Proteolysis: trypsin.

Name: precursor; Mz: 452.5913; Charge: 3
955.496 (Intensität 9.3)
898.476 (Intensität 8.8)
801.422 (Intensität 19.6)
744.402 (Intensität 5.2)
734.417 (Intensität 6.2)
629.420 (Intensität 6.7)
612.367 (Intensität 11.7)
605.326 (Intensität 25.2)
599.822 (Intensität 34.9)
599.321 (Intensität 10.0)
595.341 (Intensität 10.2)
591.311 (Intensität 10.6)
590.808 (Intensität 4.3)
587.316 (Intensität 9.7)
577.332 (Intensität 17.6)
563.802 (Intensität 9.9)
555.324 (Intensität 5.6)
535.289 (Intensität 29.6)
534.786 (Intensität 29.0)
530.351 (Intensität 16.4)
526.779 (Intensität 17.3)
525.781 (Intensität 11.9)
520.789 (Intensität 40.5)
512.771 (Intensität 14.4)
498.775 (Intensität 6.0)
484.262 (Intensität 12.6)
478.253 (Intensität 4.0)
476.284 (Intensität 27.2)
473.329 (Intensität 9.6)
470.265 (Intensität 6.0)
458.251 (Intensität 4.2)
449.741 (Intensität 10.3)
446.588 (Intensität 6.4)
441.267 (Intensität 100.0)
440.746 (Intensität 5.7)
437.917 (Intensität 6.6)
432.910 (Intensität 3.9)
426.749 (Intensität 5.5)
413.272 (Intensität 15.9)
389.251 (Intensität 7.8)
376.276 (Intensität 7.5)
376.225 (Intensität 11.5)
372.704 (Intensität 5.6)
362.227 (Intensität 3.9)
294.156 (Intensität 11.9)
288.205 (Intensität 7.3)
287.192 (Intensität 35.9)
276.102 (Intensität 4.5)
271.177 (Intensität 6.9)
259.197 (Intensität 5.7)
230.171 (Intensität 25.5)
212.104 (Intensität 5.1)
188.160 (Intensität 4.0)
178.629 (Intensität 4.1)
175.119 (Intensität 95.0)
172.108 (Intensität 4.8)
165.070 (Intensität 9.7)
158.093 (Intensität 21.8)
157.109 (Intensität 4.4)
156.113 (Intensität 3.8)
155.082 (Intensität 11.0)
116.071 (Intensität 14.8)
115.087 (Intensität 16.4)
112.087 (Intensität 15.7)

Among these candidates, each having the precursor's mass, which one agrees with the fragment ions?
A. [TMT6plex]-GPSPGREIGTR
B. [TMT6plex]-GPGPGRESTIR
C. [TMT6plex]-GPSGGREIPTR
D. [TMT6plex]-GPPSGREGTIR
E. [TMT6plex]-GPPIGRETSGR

B: [TMT6plex]-GPGPGRESTIR.

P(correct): 0.99
Fragment ions:
| m/z | ion |
|---|---|
| 175.12 | y(1) |
| 288.21 | y(2) |
| 389.25 | y(3) |
| 476.28 | y(4) |
| 605.33 | y(5) |
| 458.25 | y(8)++ |
| 535.29 | y(10)++ |
| 287.19 | b(1) |
| 441.27 | b(3) |
| 595.34 | b(5) |
| 376.23 | b(6)++ |
| 440.75 | b(7)++ |
| 484.26 | b(8)++ |
| 534.79 | b(9)++ |
| 157.11 | y(1)-H2O |
| 158.09 | y(1)-NH3 |
| 271.18 | y(2)-NH3 |
| 587.32 | y(5)-H2O |
| 744.40 | y(6)-NH3 |
| 372.70 | y(6)-NH3++ |
| 801.42 | y(7)-NH3 |
| 898.48 | y(8)-NH3 |
| 449.74 | y(8)-NH3++ |
| 955.50 | y(9)-NH3 |
| 478.25 | y(9)-NH3++ |
| 526.78 | y(10)-NH3++ |
| 577.33 | b(5)-H2O |
| 734.42 | b(6)-NH3 |
| 525.78 | b(9)-H2O++ |
| 259.20 | a(1) |
| 413.27 | a(3) |
| 446.59 | p-H2O+++ |
| 155.08 | internal PG |
| 212.10 | internal GPG |
| 112.09 | imm R-NH3 |
| 230.17 | tag ion |